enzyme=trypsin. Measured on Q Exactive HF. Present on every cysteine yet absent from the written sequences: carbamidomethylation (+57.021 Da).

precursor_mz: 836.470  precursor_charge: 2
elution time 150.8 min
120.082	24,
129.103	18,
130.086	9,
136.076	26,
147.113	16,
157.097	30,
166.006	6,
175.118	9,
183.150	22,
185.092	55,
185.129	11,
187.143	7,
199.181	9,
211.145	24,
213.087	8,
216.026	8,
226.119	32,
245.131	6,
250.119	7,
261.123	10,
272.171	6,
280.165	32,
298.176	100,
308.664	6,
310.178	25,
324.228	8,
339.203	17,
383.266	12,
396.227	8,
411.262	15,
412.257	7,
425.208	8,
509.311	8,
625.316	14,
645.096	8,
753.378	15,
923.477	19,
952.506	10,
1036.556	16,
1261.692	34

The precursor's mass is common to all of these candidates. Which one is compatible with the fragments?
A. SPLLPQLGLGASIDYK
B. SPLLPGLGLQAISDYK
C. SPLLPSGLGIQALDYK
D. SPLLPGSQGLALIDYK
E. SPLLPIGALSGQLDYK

(A)
Compare the matched b and y ions: 11 for A, 8 for B, 7 for C, 7 for D and 8 for E.

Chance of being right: 99%
Peak labels:
y1: 147.113
y2: 310.178
y3: 425.208
y5: 625.316
y7: 753.378
y9: 923.477
y10: 1036.556
y12: 1261.692
b2: 185.092
b3: 298.176
b4: 411.262
y1-H2O: 129.103
y1-NH3: 130.086
b3-H2O: 280.165
a2: 157.097
a4: 383.266
int(PL-CO): 183.150
int(PL): 211.145
int(PQ): 226.119
int(PLL): 324.228
int(LPQ): 339.203
int(PQLG): 396.227
int(QLGL): 412.257
int(PQLGL): 509.311
imm(Y): 136.076